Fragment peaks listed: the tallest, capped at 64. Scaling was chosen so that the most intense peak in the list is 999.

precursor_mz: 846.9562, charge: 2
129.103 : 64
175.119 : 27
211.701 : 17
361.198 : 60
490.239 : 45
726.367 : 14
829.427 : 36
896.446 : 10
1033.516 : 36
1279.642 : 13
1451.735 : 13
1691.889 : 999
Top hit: KLTAFVHEYSQNKK
How sure: 90%
Monoisotopic mass: 1691.8995 Da
Mass error: -1.0 ppm
Share of listed intensity explained: 8%
Backbone bonds with an ion: 3 of 13
Source protein: Uroporphyrinogen decarboxylase (hemE, P32395)
Protein's organism: Bacillus subtilis
Precursor neutral mass: 1691.898 Da
Peak identities:
* 129.10 = y1-H2O
* 726.37 = y12++
* 1451.74 = y12
* 1279.64 = y10
* 896.45 = y7

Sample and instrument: Biological source: Bacillus subtilis subsp. subtilis str. 168. Experimental condition: strain: 168. Digestion enzyme: trypsin. The spectra were recorded on Q Exactive.